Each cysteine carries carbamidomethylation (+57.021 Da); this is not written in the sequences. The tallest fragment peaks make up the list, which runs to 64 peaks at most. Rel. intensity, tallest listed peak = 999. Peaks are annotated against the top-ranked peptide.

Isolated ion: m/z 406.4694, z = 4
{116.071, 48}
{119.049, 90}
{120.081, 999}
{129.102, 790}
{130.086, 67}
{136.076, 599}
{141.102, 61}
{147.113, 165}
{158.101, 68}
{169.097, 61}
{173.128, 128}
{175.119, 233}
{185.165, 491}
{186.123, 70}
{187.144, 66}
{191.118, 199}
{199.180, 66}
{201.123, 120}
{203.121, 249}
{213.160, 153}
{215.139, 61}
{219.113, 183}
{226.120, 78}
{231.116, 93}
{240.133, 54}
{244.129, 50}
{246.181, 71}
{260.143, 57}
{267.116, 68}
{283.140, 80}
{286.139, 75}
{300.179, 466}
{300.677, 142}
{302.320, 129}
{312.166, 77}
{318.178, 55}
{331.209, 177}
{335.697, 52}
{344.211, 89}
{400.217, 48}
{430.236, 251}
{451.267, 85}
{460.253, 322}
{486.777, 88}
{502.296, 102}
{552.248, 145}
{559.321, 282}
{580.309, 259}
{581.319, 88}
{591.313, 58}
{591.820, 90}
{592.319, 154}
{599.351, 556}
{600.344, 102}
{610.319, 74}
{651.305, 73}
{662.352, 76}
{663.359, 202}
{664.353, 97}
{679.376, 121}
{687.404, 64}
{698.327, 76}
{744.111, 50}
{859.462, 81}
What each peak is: 175.119 is y1, 331.209 is y3, 460.253 is y4, 559.321 is y5, 344.211 is y6^2, 859.462 is y8, 430.236 is y8^2, 486.777 is y9^2, 552.248 is b4, 335.697 is y6-NH3^2, 592.319 is y11-NH3^2, 267.116 is a2, 286.139 is internal-LGD, 400.217 is internal-GDKV, 136.076 is immonium Y
Putative IDs:
* YMKEVLGDKVEGVR, 99%
Molecular formula: C71H119N19O22S
Mass error: -0.8 ppm
Explained intensity: 26%
Species: Giardia duodenalis
Neutral mass: 1621.848 Da

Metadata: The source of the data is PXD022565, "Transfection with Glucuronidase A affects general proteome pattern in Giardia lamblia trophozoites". Source organism: Giardia duodenalis assemblage B. Sample conditions: strain: WBC6; material: trophozoites; genotype: wild type (untransfected); medium: modified TYI-S-33. Protein cleavage by trypsin. The instrument was Q Exactive HF, and the fragmentation method was HCD.